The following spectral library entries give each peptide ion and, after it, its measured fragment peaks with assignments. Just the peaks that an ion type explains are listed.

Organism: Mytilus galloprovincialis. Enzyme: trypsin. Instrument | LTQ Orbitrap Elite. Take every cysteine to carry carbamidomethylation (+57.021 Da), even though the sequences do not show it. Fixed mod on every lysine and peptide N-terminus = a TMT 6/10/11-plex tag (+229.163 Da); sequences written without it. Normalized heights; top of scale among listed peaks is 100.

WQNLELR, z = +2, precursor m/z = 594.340
102.055 7 imm. E
112.087 6 imm. R-NH3
159.091 9 imm. W
175.119 49 y1
230.171 100 tag ion
271.176 16 y2-NH3
288.203 43 y2
388.257 5 a1
416.250 18 b1
544.308 35 b2
627.350 7 y5-NH3
630.356 11 a3
644.372 8 y5
658.352 65 b3
743.444 8 a4
771.433 25 b4
872.482 5 a5
900.476 17 b5
Confidence: 0.98

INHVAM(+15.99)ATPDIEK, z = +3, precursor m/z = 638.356
110.071 25 imm. H
155.081 2 AT-H2O internal
171.112 2 VA internal
173.092 1 AT internal
185.092 4 PD-CO internal
213.087 11 PD internal
219.079 8 AM(+15.99) internal
230.170 45 tag ion
252.108 2 NH internal
290.117 2 AM(+15.99)A internal
315.259 4 a1
326.171 2 PDI internal
343.253 9 b1
376.275 21 y1
415.743 2 y5++
429.301 3 a2
455.212 1 PDIE internal
457.296 42 b2
505.317 20 y2
566.360 38 a3
577.323 2 b3-NH3
594.354 100 b3
618.401 19 y3
665.430 14 a4
693.421 25 b4
733.428 15 y4
764.461 30 b5
812.463 2 y5-H2O
830.481 36 y5
847.493 8 b6-CH4SO
911.493 10 b6
931.525 2 y6
1002.562 3 y7
Confidence: 0.99

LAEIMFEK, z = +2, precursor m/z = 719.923
120.081 5 imm. F
230.170 100 tag ion
315.259 14 a1
343.254 18 b1
376.276 23 y1
386.297 3 a2
414.291 12 b2
505.317 4 y2
515.340 7 a3
543.334 34 b3
628.421 5 a4
652.389 7 y3
656.418 15 b4
783.426 7 y4
787.458 11 b5
934.519 4 b6
1096.583 3 y7
Confidence: 0.99

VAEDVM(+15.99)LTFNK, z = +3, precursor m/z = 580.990
120.081 18 imm. F
230.170 46 tag ion
233.131 3 M(+15.99)L-CO internal
261.125 3 M(+15.99)L internal
301.244 3 a1
329.238 9 b1
376.275 21 y1
400.275 8 b2
490.318 27 y2
529.316 13 b3
616.348 3 a4
626.335 2 b4-H2O
637.385 26 y3
644.344 100 b4
715.420 9 a5
738.434 13 y4
743.411 40 b5
826.452 5 b6-CH4SO
851.513 4 y5
890.443 6 b6
Confidence: 0.99

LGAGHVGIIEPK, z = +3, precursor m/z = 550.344
110.071 96 imm. H
230.170 85 tag ion
315.260 7 a1
343.255 20 b1
376.275 26 y1
443.317 3 a3
471.314 20 b3
473.329 100 y2
500.340 3 a4
528.334 95 b4
602.371 6 y3
637.397 26 a5
665.395 45 b5
715.453 10 y4
821.481 22 b7
885.557 4 y6
Confidence: 0.99

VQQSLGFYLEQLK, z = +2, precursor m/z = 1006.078
120.080 7 imm. F
136.075 10 imm. Y
230.168 100 tag ion
301.242 32 a1
329.236 32 b1
376.273 28 y1
429.298 3 a2
457.293 25 b2
489.356 11 y2
557.357 10 a3
585.351 16 b3
617.414 12 y3
644.388 7 a4
654.375 4 b4-H2O
672.382 20 b4
746.457 6 y4
757.467 7 a5
785.465 8 b5
842.489 22 b6
859.534 4 y5
961.562 17 a7
989.552 13 b7
1124.615 6 a8
1152.611 8 b8
1394.732 6 b10
Confidence: 0.99